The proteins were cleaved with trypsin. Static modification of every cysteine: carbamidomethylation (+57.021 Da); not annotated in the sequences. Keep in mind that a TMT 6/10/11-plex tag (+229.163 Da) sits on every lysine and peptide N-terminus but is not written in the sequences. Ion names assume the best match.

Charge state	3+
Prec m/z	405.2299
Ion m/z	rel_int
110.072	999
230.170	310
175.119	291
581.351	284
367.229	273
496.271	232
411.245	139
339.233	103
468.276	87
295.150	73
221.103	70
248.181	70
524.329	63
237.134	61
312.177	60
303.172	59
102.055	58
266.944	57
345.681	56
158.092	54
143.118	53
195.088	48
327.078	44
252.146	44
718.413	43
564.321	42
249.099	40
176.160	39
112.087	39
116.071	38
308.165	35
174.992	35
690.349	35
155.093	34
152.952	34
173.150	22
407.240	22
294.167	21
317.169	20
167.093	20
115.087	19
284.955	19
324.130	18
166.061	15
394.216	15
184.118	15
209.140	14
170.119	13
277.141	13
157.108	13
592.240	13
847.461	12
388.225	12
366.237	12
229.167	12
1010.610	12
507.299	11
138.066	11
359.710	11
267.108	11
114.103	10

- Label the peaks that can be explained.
  Imm-E at 102.055 | Imm-H at 110.072 | Imm-R-17 at 112.087 | y1-18 at 157.108 | y1-17 at 158.092 | internal HG-28 at 167.093 | y1 at 175.119 | b1^2 at 184.118 | internal HG at 195.088 | internal VH-28 at 209.140 | tag ion at 230.170 | internal VH at 237.134 | internal EH-18 at 249.099 | internal EH at 267.108 | y2-18 at 294.167 | y2-17 at 295.150 | b3-18^2 at 308.165 | y2 at 312.177 | b3^2 at 317.169 | internal EHG at 324.130 | a1 at 339.233 | b4^2 at 345.681 | y6^2 at 359.710 | b1 at 367.229 | y3-17 at 394.216 | internal HGIV at 407.240 | y3 at 411.245 | a2 at 468.276 | b2 at 496.271 | y4-17 at 507.299 | y4 at 524.329 | y5-17 at 564.321 | y5 at 581.351 | b4 at 690.349 | y6 at 718.413

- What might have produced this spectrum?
  1. HEHGIVHR (prob. 0.99)